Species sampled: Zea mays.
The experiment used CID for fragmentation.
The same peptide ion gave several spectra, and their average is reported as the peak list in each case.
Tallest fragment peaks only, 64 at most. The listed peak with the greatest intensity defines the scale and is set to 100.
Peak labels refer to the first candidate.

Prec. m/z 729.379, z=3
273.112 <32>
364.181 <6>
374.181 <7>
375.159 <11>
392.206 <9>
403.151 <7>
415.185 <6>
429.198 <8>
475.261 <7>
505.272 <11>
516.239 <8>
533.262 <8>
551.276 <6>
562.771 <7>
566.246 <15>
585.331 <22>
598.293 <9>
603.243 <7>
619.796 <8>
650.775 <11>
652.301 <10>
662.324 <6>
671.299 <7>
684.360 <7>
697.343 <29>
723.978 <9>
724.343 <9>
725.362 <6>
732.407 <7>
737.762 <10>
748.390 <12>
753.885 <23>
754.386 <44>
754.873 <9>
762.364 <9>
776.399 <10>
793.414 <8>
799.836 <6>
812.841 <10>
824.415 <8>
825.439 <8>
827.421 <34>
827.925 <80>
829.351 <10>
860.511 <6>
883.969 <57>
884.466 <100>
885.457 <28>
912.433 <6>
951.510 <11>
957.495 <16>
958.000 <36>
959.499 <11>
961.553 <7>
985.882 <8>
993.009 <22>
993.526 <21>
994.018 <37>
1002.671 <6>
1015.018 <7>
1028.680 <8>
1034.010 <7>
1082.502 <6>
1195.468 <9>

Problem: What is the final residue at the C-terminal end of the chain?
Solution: That is arginine (R).

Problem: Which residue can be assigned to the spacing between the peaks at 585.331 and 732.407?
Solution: gap=147.076; residue=phenylalanine (F); residue mass=147.068

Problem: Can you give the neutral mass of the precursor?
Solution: 2185.115 Da, where the mass equals 3 times (m/z − 1.00728).

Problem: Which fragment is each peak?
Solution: 585.331 y5, 732.407 y6, 697.343 y11^2+, 753.885 y12^2+, 827.421 y13^2+, 883.969 y14^2+, 957.495 y15^2+, 993.009 y16^2+, 273.112 b3, 533.262 b5, 793.414 b7, 475.261 b8^2+, 885.457 b15^2+, 403.151 b4-NH3, 516.239 b5-NH3, 662.324 b6-H2O, 776.399 b7-NH3, 505.272 a5, 884.466 y14^2+ isotope, 993.526 y16^2+ isotope, 994.018 y16^2+ 2nd isotope

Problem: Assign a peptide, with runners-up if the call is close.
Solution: SNAFLFLRPTFC[Carbamidomethyl]FPALER (0.99)

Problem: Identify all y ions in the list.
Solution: y5, y6, y11, y12, y13, y14, y15 and y16.